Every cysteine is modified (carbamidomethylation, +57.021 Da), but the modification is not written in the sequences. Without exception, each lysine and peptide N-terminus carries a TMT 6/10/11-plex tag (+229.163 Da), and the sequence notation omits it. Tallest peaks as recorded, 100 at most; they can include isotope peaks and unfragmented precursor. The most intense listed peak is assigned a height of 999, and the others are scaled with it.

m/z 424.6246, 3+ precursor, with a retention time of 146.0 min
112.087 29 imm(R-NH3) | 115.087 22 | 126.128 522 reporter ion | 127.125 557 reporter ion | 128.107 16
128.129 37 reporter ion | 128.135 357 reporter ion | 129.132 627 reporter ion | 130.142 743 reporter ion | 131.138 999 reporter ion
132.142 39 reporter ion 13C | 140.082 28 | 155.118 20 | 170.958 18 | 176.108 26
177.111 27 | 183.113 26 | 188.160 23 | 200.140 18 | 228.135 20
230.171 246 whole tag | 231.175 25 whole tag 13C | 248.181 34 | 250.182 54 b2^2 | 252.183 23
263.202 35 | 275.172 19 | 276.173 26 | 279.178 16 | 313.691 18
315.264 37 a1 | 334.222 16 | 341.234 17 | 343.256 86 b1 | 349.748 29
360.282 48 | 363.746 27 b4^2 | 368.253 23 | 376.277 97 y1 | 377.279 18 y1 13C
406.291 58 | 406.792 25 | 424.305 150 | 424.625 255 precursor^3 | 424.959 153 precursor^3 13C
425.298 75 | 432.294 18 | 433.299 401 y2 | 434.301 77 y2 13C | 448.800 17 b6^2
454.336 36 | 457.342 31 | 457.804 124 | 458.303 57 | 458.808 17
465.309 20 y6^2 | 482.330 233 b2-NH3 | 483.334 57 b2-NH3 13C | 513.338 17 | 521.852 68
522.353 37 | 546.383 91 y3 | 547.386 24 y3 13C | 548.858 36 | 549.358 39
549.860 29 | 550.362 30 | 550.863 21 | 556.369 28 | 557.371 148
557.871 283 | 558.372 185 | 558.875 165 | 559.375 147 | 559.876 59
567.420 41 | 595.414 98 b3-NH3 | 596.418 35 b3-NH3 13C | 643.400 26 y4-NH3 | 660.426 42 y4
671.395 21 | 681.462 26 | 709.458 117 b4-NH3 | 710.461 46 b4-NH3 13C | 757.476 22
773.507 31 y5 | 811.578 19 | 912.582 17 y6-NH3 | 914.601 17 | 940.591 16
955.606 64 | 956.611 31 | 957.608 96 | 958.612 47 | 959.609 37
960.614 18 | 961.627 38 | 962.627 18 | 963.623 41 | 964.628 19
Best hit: IRLNLGK (99%)
Chemical formula: C52[13C]8H108N14[15N]2O13 | Calculated monoisotopic mass: 1270.8491 Da | Precursor mass error: +2.3 ppm

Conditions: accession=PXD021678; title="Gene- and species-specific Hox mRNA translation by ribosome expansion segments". The sample is from Mus musculus. Sample details: strain: C3H/10T1/2; material: cell lysate; extract: 4xS1m aptamer RNA pulldown, RNase A eluate. Proteins were proteolysed with trypsin. Measured on LTQ Orbitrap Elite (HCD).